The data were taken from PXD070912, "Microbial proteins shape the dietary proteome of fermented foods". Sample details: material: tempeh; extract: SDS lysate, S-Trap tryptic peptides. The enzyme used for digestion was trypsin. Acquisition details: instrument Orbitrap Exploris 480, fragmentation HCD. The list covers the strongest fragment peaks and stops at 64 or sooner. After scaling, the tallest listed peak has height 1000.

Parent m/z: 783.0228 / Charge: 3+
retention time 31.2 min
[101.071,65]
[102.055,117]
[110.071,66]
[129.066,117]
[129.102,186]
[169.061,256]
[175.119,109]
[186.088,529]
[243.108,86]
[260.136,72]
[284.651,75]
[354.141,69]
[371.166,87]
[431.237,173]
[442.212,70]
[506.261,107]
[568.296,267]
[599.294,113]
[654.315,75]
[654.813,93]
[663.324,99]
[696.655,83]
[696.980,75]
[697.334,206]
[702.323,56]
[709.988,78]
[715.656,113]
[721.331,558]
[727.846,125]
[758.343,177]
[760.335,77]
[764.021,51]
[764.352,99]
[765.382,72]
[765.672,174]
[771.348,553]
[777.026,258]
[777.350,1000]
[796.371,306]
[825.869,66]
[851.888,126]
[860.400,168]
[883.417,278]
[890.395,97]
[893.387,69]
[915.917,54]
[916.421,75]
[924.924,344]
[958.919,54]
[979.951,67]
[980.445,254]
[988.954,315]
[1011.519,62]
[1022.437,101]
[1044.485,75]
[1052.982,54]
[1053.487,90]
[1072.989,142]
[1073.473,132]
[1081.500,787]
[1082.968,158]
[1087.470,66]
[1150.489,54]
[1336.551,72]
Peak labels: y1 +R 175.119, y4 +GAQ 431.237, y5 +H 568.296, y5^2+ 284.651, y6 +E 697.334, y7 +W 883.417, y7^2+ 442.212, y8 +K 1011.519, y8^2+ 506.261, y10^2+ +GE 599.294, y11^2+ +Q 663.324, y12^2+ +E 727.846, y13^2+ +H 796.371, y14^2+ +Q 860.400, y15^2+ +E 924.924, y16^2+ +Q 988.954, y17^2+ +Q 1052.982, y17^3+ 702.323, y18^2+ +G 1081.500, y18^3+ 721.331, y19^3+ +Q 764.021, b2 +GQ 186.088, b3 +G 243.108, b4 +Q 371.166, b8 893.387, b9 +E 1022.437, b10 +Q 1150.489, b12 +GE 1336.551, b14^2+ +KW 825.869, b15^2+ +E 890.395, b16^2+ +H 958.919, y11-H2O^2+ 654.315, y11-NH3^2+ 654.813, y14-NH3^2+ 851.888, y15-H2O^2+ 915.917, y15-NH3^2+ 916.421, y16-H2O^2+ 979.951, y16-NH3^2+ 980.445, y18-NH3^2+ 1072.989, b2-NH3 169.061, b4-NH3 354.141, prec-H2O^3+ 777.026, prec-NH3^3+ 777.350, internal GA 129.066, immonium Q 101.071, immonium E 102.055, immonium H 110.071, y19^3+ M+1 764.352, y17^2+ M+1 1053.487
Likeliest peptide: GQGQQEQHEQGEKWEHGAQR [high]
Theoretical neutral mass: 2346.0486 Da | Precursor error: -0.9 ppm | Matched intensity: 80% | Cleavages seen: 16 of 19 | Measured neutral mass: 2346.047 Da | Stretches of unproven order: G11-E12, G17-Q19